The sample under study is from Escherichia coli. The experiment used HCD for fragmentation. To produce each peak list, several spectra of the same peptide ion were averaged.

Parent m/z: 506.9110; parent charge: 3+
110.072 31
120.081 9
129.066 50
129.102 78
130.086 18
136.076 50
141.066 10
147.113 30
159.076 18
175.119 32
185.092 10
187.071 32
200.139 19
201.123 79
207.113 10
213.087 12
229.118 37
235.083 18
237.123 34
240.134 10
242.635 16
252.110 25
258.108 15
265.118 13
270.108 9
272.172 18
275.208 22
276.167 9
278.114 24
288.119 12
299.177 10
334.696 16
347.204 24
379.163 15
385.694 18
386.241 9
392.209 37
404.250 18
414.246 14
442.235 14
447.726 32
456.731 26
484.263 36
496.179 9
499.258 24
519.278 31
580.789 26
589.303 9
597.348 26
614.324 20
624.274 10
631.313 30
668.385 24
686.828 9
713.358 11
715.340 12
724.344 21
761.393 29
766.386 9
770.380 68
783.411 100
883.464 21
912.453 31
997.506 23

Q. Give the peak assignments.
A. 147.113 (y1), 275.208 (y2), 404.250 (y3), 519.278 (y4), 713.358 (y6), 770.380 (y7), 385.694 (y7++), 883.464 (y8), 442.235 (y8++), 997.506 (y9), 499.258 (y9++), 580.789 (y10++), 631.313 (y11++), 724.344 (y13++), 129.066 (b2), 258.108 (b3), 129.102 (y1-H2O), 130.086 (y1-NH3), 386.241 (y3-H2O), 715.340 (y13-H2O++), 252.110 (int. GGH), 270.108 (int. GET-H2O), 288.119 (int. GET), 379.163 (int. TYN), 110.072 (imm. H), 136.076 (imm. Y)

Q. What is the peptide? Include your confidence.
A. AGETYNIGGHN[+0.9840]EKK - 99%